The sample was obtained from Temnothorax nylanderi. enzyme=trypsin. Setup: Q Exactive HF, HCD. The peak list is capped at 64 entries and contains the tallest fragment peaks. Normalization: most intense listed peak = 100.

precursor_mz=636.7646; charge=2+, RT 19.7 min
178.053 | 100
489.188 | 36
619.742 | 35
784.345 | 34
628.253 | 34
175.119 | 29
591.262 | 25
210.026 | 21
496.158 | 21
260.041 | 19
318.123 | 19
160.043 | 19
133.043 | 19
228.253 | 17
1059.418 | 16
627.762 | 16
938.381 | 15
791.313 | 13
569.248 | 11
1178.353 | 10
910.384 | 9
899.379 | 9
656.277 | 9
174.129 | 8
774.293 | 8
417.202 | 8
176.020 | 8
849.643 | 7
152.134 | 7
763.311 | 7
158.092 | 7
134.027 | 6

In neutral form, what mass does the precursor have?
The calculation (m/z − 1.00728) × 2 returns 1271.515 Da.

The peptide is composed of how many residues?
Length: 9 residues.

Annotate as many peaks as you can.
175.119 y1+ +R, 569.248 y4+ +SFC(cam), 656.277 y5+ +S, 784.345 y6+ +Q, 899.379 y7+ +D, 489.188 b3+ +(cam)-RC(cam)D, 791.313 b6+ +QSS, 938.381 b7+ +F, 158.092 y1-NH3+, 318.123 y2-NH3+, 774.293 b6-NH3+, 910.384 a7+, 627.762 p-H2O++, 628.253 p-NH3++, 133.043 immonium C(cam)

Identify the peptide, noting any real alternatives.
(cam)-RC(cam)DQSSFC(cam)R
ID confidence: fairly high

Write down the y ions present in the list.
y1, y4, y5, y6 and y7.

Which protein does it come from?
Glucosidase II subunit alpha (LOC112464816, A0A6J1QYN0, Temnothorax curvispinosus), residues 46 to 54; the same sequence is also encoded elsewhere (other genes: 1).

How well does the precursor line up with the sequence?
m/z calculated: 636.7640. Resulting error: +0.9 ppm.

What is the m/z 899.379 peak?
It is y7+ at m/z 899.379: the last 7 residues (DQSSFCR), charge 1+.